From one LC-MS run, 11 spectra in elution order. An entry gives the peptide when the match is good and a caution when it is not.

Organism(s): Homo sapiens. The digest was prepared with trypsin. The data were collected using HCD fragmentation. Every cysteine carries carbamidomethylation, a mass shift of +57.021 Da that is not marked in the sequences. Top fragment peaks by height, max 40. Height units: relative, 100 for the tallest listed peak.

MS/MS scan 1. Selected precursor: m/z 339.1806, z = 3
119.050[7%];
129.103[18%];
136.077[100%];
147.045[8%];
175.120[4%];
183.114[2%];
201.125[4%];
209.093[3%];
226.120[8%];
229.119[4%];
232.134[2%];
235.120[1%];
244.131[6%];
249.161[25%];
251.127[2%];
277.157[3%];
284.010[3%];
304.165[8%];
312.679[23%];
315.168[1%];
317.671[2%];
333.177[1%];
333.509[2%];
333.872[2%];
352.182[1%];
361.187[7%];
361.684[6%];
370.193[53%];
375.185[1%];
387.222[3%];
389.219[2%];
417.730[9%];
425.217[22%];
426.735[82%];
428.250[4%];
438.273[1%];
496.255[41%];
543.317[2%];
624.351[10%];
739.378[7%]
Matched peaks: Y immonium = 136.077; y1 = 175.120; LD-28 internal = 201.125; LD internal = 229.119; DK internal = 244.131; a2 = 249.161; b2 = 277.157; y5-17^2+ = 304.165; y5^2+ = 312.679; DKA internal = 315.168; precursor-18^3+ = 333.177; precursor-17^3+ = 333.509; y6-18^2+ = 361.187; y6-17^2+ = 361.684; y6^2+ = 370.193; y7-18^2+ = 417.730; y3 = 425.217; y7^2+ = 426.735; LDKA internal = 428.250; y4 = 496.255; y5 = 624.351; y6 = 739.378
Proposed sequence: YLDKASYR (very strong, 99%)
Modifications: none; Cleavages seen: 6 of 7

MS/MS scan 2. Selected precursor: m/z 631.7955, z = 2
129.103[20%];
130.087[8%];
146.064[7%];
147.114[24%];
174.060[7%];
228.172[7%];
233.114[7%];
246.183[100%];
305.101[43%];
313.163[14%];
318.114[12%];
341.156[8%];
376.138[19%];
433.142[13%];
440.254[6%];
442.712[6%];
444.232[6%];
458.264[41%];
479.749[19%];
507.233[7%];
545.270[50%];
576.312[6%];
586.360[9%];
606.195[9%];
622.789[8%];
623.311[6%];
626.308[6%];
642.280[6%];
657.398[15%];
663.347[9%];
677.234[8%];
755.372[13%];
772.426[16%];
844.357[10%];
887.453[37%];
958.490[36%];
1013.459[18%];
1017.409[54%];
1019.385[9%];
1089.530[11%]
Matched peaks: y1-18 = 129.103; y1-17 = 130.087; y1 = 147.114; y2-18 = 228.172; y2 = 246.183; y4-18 = 440.254; y4 = 458.264; y5 = 586.360; y6 = 657.398; y7 = 772.426
Proposed sequence: [+43.0058]-MMANDAKPDVK (strong, 90%)
Modifications: carbamylation on the N-terminus; Cleavages seen: 6 of 10

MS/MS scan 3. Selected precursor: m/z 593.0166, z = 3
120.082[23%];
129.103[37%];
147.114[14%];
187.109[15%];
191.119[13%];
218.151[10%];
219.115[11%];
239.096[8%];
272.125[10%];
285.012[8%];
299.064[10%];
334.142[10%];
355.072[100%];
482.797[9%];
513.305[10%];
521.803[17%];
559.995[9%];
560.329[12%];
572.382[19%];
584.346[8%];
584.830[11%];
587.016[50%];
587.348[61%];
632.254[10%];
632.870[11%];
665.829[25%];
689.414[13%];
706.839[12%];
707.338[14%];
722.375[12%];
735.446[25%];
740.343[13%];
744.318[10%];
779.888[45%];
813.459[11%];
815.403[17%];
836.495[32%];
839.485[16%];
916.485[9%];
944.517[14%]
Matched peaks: a2 = 129.103; y1 = 147.114; y2 = 218.151; b3 = 272.125; y9^2+ = 482.797; b5 = 513.305; b10^2+ = 521.803; y16^3+ = 559.995; y16^3+ M+1 = 560.329; y6 = 572.382; b6 = 584.346; precursor-18^3+ = 587.016; precursor-17^3+ = 587.348; y12^2+ = 632.870; y13^2+ = 689.414; y7 = 735.446; b8 = 813.459; y8 = 836.495; y16^2+ = 839.485
Proposed sequence: VGDKIATQKTYGLALAK (very strong, 99%)
Modifications: none; Cleavages seen: 11 of 16

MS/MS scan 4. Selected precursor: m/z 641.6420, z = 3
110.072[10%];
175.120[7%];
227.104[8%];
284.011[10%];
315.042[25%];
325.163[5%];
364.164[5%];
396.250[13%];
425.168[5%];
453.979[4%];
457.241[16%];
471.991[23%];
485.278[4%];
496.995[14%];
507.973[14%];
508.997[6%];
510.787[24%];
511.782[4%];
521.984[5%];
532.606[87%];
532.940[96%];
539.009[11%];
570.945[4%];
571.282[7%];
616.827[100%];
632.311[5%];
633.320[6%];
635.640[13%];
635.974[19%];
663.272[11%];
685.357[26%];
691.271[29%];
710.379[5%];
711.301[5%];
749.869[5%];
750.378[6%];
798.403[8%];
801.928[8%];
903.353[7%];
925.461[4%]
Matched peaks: H immonium = 110.072; y1 = 175.120; PEH internal = 364.164; y6^2+ = 396.250; b4 = 425.168; y8^2+ = 510.787; y13^3+ = 532.606; y13^3+ M+1 = 532.940; y14^3+ = 570.945; y14^3+ M+1 = 571.282; y10^2+ = 616.827; precursor-18^3+ = 635.640; precursor-18^3+ M+1 = 635.974; y11^2+ = 685.357; b6 = 691.271; y13^2+ = 798.403; b8 = 903.353
Proposed sequence: [-17.0265]-QTDPEHPDNDRFILSR (strong, 90%)
Modifications: cyclisation to pyroglutamate on the N-terminus; Cleavages seen: 8 of 15

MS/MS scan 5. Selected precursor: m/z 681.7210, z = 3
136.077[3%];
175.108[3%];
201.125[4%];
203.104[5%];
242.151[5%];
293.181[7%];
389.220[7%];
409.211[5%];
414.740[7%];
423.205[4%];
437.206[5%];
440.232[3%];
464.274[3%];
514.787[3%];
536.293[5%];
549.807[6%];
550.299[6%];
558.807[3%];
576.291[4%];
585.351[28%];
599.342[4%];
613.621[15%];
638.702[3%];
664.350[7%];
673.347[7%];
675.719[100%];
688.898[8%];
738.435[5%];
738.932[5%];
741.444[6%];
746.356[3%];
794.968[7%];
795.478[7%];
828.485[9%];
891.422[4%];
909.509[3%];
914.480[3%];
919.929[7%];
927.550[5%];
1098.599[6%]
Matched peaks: QL internal = 242.151; y5^2+ = 293.181; y8^2+ = 414.740; b4-18 = 437.206; y9^2+ = 464.274; b9-17^2+ = 514.787; b10-18^2+ = 549.807; b10-17^2+ = 550.299; b10^2+ = 558.807; y5 = 585.351; b11-18^2+ = 599.342; precursor-18^3+ = 675.719; y13^2+ = 688.898; y14^2+ = 738.435; y14^2+ M+1 = 738.932; y7 = 741.444; y15^2+ = 794.968; y8 = 828.485; b8-18 = 914.480; y9 = 927.550; b10-18 = 1098.599
Proposed sequence: EPDILVHQLAVSGVPQRGK (strong, 90%)
Modifications: none; Cleavages seen: 7 of 18

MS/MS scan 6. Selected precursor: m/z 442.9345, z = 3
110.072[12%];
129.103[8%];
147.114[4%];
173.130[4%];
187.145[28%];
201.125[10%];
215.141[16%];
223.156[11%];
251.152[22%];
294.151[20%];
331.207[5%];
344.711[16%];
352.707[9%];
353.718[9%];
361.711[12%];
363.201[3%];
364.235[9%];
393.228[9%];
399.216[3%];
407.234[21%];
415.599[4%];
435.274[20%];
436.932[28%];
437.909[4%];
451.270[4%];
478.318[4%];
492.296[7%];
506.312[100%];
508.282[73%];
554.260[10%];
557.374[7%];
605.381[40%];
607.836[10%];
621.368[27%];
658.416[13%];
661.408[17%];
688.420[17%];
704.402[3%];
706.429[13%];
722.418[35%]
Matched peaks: H immonium = 110.072; y1-18 = 129.103; y1 = 147.114; VT-28 internal = 173.130; TL-28 internal = 187.145; VT internal = 201.125; TL internal = 215.141; a2 = 223.156; b2 = 251.152; y2 = 294.151; b7-18^2+ = 344.711; y6-18^2+ = 352.707; b7^2+ = 353.718; y6^2+ = 361.711; b3 = 364.235; y3 = 407.234; b4 = 435.274; precursor-18^3+ = 436.932; a5 = 478.318; b5 = 506.312; y4 = 508.282; b6 = 605.381; y5 = 621.368; y6-64 = 658.416; b7-18 = 688.420; y6-18 = 704.402; b7 = 706.429; y6 = 722.418
Proposed sequence: HIIAAVTLTLM[+15.9949]K (very strong, 99%)
Modifications: oxidation on M11; Cleavages seen: 10 of 11

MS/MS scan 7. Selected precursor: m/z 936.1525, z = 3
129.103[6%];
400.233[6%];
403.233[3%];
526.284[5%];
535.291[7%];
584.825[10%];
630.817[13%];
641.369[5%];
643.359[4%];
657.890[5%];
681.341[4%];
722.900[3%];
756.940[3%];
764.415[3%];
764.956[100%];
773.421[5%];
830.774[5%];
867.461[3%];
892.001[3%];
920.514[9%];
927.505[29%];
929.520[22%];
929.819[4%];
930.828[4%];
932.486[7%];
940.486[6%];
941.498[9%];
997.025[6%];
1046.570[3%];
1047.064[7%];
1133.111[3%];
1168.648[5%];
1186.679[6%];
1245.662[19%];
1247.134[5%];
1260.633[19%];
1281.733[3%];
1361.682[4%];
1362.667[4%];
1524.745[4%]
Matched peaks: y16^2+ = 940.486; y17^2+ = 997.025; y18^2+ = 1046.570; y18^2+ M+1 = 1047.064; y22^2+ = 1245.662
Proposed sequence: TSQPETAVIYTPQEN[+0.9840]FEIGQAKVVR (very weak, 20%); TSQPETAVIYTPQ[+0.9840]ENFEIGQAKVVR (very weak, 20%); TSQPETAVIYTPQENFEIGQ[+0.9840]AKVVR (very weak, 20%); another sequence or form (weak, 40%)
The site of the modification is ambiguous.

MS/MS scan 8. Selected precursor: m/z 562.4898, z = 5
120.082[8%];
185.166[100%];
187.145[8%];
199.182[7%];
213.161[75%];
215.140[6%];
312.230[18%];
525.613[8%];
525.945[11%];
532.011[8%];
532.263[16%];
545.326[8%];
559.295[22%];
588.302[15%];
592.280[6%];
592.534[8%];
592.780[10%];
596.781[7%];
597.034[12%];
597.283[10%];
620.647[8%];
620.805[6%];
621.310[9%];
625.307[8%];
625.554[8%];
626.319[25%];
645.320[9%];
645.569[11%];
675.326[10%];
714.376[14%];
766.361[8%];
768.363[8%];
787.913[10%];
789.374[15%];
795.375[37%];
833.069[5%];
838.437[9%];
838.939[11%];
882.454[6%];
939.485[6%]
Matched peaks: F immonium = 120.082; a2 = 185.166; b2 = 213.161; b3 = 312.230; y12^3+ = 525.613; y12^3+ M+1 = 525.945; y13^3+ = 559.295; y14^3+ = 588.302; y15^3+ = 626.319; y16^3+ = 675.326; y11^2+ = 714.376; y19^3+ = 766.361; y12^2+ = 787.913; y20^3+ = 795.375; y21^3+ = 833.069; y13^2+ = 838.437; y13^2+ M+1 = 838.939
Proposed sequence: VIVLSGDTM[+15.9949]NSTFSEIFRKEHPER (strong, 90%)
Modifications: oxidation on M9; Cleavages seen: 10 of 23

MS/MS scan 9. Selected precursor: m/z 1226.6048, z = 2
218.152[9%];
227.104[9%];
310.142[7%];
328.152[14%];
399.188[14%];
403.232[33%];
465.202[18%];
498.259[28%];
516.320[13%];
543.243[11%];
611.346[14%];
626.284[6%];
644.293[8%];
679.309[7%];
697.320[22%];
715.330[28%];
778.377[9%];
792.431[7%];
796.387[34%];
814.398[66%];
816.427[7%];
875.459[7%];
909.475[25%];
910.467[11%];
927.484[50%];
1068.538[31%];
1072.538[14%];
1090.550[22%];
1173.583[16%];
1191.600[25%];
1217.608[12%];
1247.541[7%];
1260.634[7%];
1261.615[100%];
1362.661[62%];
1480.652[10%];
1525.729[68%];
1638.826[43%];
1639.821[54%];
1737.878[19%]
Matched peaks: y2 = 218.152; PE internal = 227.104; PET-18 internal = 310.142; PET internal = 328.152; PETA internal = 399.188; y4 = 403.232; PETAV internal = 498.259; y5 = 516.320; b5 = 543.243; PETAVI internal = 611.346; b6-18 = 626.284; b6 = 644.293; b7-18 = 697.320; b7 = 715.330; y7 = 792.431; b8-18 = 796.387; b8 = 814.398; b9-18 = 909.475; b9-17 = 910.467; b9 = 927.484; y19^2+ = 1068.538; b10-18 = 1072.538; b10 = 1090.550; b11-18 = 1173.583; b11 = 1191.600; precursor-18^2+ = 1217.608; y11 = 1261.615; y12 = 1362.661; y13 = 1525.729; y14 = 1638.826; y14 M+1 = 1639.821; y15 = 1737.878
Proposed sequence: TSQPETAVIYTPQEN[+0.9840]FEIGQAK (moderate, 65%); TSQPETAVIYTPQ[+0.9840]ENFEIGQAK (very weak, 30%)
The site of the modification is ambiguous.

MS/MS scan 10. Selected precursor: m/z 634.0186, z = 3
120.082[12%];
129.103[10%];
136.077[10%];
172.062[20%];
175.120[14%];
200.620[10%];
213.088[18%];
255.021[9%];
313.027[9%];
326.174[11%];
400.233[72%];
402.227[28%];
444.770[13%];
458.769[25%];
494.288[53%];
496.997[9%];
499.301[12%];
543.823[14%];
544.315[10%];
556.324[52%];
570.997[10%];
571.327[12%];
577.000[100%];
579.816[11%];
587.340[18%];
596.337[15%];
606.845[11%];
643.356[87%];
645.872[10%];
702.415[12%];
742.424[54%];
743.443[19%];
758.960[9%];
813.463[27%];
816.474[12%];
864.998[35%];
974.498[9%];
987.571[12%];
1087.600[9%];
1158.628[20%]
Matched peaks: b1 = 172.062; y1 = 175.120; y3^2+ = 200.620; PD internal = 213.088; PDI internal = 326.174; y3 = 400.233; y4 = 499.301; y5 = 556.324; y16^3+ = 577.000; b10^2+ = 579.816; y11^2+ = 596.337; y6 = 643.356; y12^2+ = 645.872; y13^2+ = 702.415; y7 = 742.424; y14^2+ = 758.960; y8 = 813.463; y15^2+ = 816.474; y16^2+ = 864.998; b8 = 974.498; b10 = 1158.628
Proposed sequence: [+42.0106]-EPDILVHQLAVSGVPQR (very strong, 99%)
Modifications: acetylation on the N-terminus; Cleavages seen: 14 of 16

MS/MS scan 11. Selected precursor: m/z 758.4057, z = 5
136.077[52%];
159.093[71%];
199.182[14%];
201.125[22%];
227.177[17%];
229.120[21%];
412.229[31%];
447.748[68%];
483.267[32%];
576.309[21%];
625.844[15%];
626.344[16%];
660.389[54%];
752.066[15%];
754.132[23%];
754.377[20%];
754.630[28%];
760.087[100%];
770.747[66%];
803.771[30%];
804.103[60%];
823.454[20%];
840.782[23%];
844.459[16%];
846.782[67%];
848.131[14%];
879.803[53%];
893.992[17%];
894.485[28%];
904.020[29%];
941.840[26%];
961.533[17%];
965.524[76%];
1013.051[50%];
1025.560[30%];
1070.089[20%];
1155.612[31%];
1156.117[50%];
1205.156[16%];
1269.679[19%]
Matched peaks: Y immonium = 136.077; W immonium = 159.093; IL-28 internal = 199.182; IS internal = 201.125; IL internal = 227.177; VE internal = 229.120; b8^2+ = 412.229; b9^2+ = 447.748; b10^2+ = 483.267; b11^2+ = 576.309; b12^2+ = 625.844; b12^2+ M+1 = 626.344; b7 = 660.389; y20^3+ = 770.747; y21^3+ = 803.771; y21^3+ M+1 = 804.103; b8 = 823.454; y22^3+ = 846.782; y23^3+ = 879.803; b9 = 894.485; y24^3+ = 941.840; b10 = 965.524; y17^2+ = 1013.051; y20^2+ = 1155.612; y20^2+ M+1 = 1156.117; y21^2+ = 1205.156; y22^2+ = 1269.679
Proposed sequence: GHAAPILYAAWVEVGDISESDLLNLRKLHSDLER (strong, 90%)
Modifications: none; Cleavages seen: 9 of 33